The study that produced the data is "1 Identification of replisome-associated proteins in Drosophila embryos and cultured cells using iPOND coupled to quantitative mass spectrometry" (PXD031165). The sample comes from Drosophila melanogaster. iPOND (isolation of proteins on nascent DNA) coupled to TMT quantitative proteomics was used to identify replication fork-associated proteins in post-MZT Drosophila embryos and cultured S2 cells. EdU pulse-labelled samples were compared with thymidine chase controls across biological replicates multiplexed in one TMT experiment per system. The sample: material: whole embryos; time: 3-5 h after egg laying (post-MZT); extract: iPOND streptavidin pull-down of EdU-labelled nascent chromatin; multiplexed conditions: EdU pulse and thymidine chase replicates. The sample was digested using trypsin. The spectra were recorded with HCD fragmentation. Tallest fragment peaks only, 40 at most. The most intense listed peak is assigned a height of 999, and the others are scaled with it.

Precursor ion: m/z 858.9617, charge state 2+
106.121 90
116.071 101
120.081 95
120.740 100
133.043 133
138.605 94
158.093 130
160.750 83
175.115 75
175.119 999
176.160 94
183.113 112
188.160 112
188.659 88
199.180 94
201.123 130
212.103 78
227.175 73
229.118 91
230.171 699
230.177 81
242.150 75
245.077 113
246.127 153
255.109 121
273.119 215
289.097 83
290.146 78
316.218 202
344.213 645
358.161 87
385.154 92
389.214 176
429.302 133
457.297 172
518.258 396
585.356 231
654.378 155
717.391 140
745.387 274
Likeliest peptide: [TMT6plex]-NLQC[Carbamidomethyl]LIIDEVDR (near certain, 99%)
PTMs: a TMT 6/10/11-plex tag on the N-terminus and carbamidomethylation on C4
Precursor mass error: +0.5 ppm
Intensity explained: 76%
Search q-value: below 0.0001
Protein match: Probable ATP-dependent RNA helicase pitchoune (pit, Q9VD51)
Position in protein: 334-345
Species: Drosophila melanogaster
Interpreted peaks:
imm. C(cam): 133.043
y1-NH3: 158.093
y1: 175.119
internal LI-CO: 199.180
internal ID-CO: 201.123
internal LI: 227.175
internal ID: 229.118
cleaved tag: 230.171
internal LQ: 242.150
internal DE: 245.077
y2-NH3: 273.119
internal QC[Carbamidomethyl]: 289.097
y2: 290.146
a1: 316.218
b1: 344.213
internal IDE: 358.161
y3: 389.214
a2: 429.302
b2: 457.297
y4: 518.258
b3: 585.356
a4: 717.391
b4: 745.387